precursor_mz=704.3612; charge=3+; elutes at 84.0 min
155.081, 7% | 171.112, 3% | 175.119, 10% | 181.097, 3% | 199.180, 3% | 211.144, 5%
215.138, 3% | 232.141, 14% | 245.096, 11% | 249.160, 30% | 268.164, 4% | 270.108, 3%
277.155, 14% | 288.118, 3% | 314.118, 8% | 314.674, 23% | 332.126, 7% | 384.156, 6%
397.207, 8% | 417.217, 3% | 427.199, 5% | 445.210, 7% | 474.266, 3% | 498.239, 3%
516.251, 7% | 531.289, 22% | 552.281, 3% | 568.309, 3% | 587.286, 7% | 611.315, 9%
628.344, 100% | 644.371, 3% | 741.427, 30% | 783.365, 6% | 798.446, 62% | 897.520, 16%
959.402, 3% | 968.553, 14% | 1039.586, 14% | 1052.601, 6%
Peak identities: y6+ at 628.344, y8+ at 798.446, y7+ at 741.427, a2+ at 249.160, y6++ at 314.674, y5+ at 531.289, y9+ at 897.520, y10+ at 968.553, b2+ at 277.155, y2+ at 232.141, y11+ at 1039.586, int PM[Oxidation] at 245.096, y1+ at 175.119, y6-NH3+ at 611.315, int PM[Oxidation]S-H2O at 314.118, int PGLE at 397.207, int PM[Oxidation]SLA at 516.251, int PG at 155.081, int PM[Oxidation]S at 332.126, int PM[Oxidation]SL at 445.210, int PM[Oxidation]SLAA at 587.286, int YYG at 384.156, int LP at 211.144, int GLP at 268.164, b8+ at 959.402, int AV at 171.112, y4+ at 474.266, y3++ at 181.097
Ranked matches:
#1 LYYGMPM[Oxidation]SLAAVGLPGLEGR (tentative, 55%)
#2 LYYGM[Oxidation]PMSLAAVGLPGLEGR (tentative, 40%)
Protein match: Uncharacterized protein (DPMN_108189, A0A9D4QKP6)
Protein's organism: Dreissena polymorpha
Neutral mass: 2110.062 Da

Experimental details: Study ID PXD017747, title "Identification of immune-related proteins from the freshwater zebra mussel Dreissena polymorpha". Origin (species): Dreissena polymorpha. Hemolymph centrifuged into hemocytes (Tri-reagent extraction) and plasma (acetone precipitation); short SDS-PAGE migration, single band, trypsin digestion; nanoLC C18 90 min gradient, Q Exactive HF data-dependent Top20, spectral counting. Protein cleavage by trypsin. The mass spectrometer was Q Exactive HF.